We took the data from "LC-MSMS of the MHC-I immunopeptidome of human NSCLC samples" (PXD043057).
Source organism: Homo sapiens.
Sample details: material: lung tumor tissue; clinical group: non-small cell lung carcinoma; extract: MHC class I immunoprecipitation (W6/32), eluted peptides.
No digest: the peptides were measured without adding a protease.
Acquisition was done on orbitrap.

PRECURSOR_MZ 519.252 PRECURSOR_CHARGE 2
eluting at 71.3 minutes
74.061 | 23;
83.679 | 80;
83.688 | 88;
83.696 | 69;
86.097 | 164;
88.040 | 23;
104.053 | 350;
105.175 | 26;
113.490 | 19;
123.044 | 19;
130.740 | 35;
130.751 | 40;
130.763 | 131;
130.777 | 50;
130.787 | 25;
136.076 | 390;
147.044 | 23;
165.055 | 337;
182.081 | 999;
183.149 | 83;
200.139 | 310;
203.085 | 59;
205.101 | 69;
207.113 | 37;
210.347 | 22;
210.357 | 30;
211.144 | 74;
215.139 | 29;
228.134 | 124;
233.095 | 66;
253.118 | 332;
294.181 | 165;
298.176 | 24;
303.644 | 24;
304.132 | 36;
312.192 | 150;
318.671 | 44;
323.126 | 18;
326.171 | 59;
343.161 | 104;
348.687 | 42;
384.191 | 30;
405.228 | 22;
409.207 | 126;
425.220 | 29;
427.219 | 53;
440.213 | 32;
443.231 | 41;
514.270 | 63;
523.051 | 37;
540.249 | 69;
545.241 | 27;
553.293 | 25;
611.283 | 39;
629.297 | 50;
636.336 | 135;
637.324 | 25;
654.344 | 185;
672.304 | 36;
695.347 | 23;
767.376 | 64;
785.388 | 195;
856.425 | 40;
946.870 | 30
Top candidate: NIDPITMAY, confident, 99%
Modified residues: none
Elemental formula: C46H72N10O15S
Backbone bonds with an ion: 7 of 8
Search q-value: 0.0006
Protein match: ERBB receptor feedback inhibitor 1 (ERRFI1, Q9UJM3)
Protein's organism: Homo sapiens
Observed mass: 1036.489 Da
Order not fixed by the main ion series: N1-I2
Assigned peaks:
74.061 | 23 (Imm-T);
83.679 | 80 (unassigned);
83.688 | 88 (unassigned);
83.696 | 69 (unassigned);
86.097 | 164 (Imm-L/I);
88.040 | 23 (Imm-D);
104.053 | 350 (Imm-M);
105.175 | 26 (unassigned);
113.490 | 19 (unassigned);
123.044 | 19 (unassigned);
130.740 | 35 (unassigned);
130.751 | 40 (unassigned);
130.763 | 131 (unassigned);
130.777 | 50 (unassigned);
130.787 | 25 (unassigned);
136.076 | 390 (Imm-Y);
147.044 | 23 (unassigned);
165.055 | 337 (unassigned);
182.081 | 999 (y1);
183.149 | 83 (int(PI-CO));
200.139 | 310 (a2);
203.085 | 59 (int(MA));
205.101 | 69 (int(TM-CO));
207.113 | 37 (unassigned);
210.347 | 22 (unassigned);
210.357 | 30 (unassigned);
211.144 | 74 (int(PI));
215.139 | 29 (int(IT));
228.134 | 124 (b2);
233.095 | 66 (int(TM));
253.118 | 332 (y2);
294.181 | 165 (int(PIT-H2O));
298.176 | 24 (unassigned);
303.644 | 24 (unassigned);
304.132 | 36 (int(TMA));
312.192 | 150 (int(PIT));
318.671 | 44 (unassigned);
323.126 | 18 (unassigned);
326.171 | 59 (int(IDP));
343.161 | 104 (b3);
348.687 | 42 (unassigned);
384.191 | 30 (unassigned);
405.228 | 22 (unassigned);
409.207 | 126 (unassigned);
425.220 | 29 (unassigned);
427.219 | 53 (int(DPIT));
440.213 | 32 (b4);
443.231 | 41 (int(PITM));
514.270 | 63 (int(PITMA));
523.051 | 37 (unassigned);
540.249 | 69 (unassigned);
545.241 | 27 (unassigned);
553.293 | 25 (b5);
611.283 | 39 (unassigned);
629.297 | 50 (unassigned);
636.336 | 135 (b6-H2O);
637.324 | 25 (b6-NH3);
654.344 | 185 (b6);
672.304 | 36 (unassigned);
695.347 | 23 (y6);
767.376 | 64 (b7-H2O);
785.388 | 195 (b7);
856.425 | 40 (b8);
946.870 | 30 (unassigned)